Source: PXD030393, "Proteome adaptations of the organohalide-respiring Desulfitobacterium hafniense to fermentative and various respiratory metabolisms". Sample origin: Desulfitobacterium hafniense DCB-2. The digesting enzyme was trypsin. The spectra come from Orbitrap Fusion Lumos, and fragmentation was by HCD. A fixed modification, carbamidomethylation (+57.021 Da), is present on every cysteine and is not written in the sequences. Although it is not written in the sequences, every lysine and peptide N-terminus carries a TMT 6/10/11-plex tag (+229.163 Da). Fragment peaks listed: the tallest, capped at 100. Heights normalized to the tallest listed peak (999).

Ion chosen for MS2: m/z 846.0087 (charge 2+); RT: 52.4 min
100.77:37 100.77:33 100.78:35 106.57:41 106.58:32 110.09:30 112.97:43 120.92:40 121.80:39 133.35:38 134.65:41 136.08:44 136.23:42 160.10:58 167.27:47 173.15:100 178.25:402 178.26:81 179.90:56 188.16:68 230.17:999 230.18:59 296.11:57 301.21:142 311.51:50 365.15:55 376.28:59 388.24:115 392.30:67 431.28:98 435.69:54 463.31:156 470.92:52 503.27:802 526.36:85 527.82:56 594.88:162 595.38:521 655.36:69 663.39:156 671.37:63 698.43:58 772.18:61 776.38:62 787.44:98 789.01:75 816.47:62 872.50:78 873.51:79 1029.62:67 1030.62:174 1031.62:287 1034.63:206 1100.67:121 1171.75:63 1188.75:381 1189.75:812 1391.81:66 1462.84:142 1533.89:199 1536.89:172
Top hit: ASDPAKAESK (firm)
Precursor error: +9.4 ppm | Explained intensity: 37% | Cleavages seen: 7 of 9 | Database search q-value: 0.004 | Protein match: Putative cell wall binding repeat 2-containing protein (Dhaf_4483, B8FWI6) | Residues: 972-981 | Taxon: Desulfitobacterium hafniense | Measured neutral mass: 1690.003 Da
Interpreted peaks:
cleaved tag	230.17
b3	503.27
y7	1188.75
y7^2+	594.88
y2	463.31
y4	663.39
b1	301.21
b2	388.24
int. PAK	526.36
b5	671.37
y1	376.28